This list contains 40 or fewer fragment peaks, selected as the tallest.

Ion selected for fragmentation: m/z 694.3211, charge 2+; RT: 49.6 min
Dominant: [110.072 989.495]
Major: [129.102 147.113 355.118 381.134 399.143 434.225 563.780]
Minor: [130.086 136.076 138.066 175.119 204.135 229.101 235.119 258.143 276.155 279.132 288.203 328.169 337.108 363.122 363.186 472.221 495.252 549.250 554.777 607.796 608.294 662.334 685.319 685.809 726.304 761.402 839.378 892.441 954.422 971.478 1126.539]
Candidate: C[Carbamidomethyl]THPMVLDASEK
Certainty: 99%
PTMs: carbamidomethylation on C1 | Chemical formula: C57H94N16O20S2 | Precursor error: +0.3 ppm | Taxon: Homo sapiens | Order taken from the database: C1-T2
Peak labels:
* 147.11 = y1
* 276.16 = y2
* 363.19 = y3
* 434.23 = y4
* 549.25 = y5
* 662.33 = y6
* 761.40 = y7
* 892.44 = y8
* 989.50 = y9
* 495.25 = y9^2+
* 563.78 = y10^2+
* 399.14 = b3
* 726.30 = b6
* 954.42 = b8
* 129.10 = y1-H2O
* 130.09 = y1-NH3
* 258.14 = y2-H2O
* 971.48 = y9-H2O
* 554.78 = y10-H2O^2+
* 381.13 = b3-H2O
* 685.32 = precursor-H2O^2+
* 685.81 = precursor-NH3^2+
* 229.10 = PM internal
* 235.12 = HP internal
* 328.17 = PMV internal
* 110.07 = imm(H)

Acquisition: Derived from Homo sapiens. Sample conditions: material: peripheral blood mononuclear cell nuclear extract; treatment: none (nuclear proteome); extract: nuclear extract, FASP digest; method: label-free, SAX fractionation; fraction: SAX pH 8. The spectra were recorded with HCD fragmentation.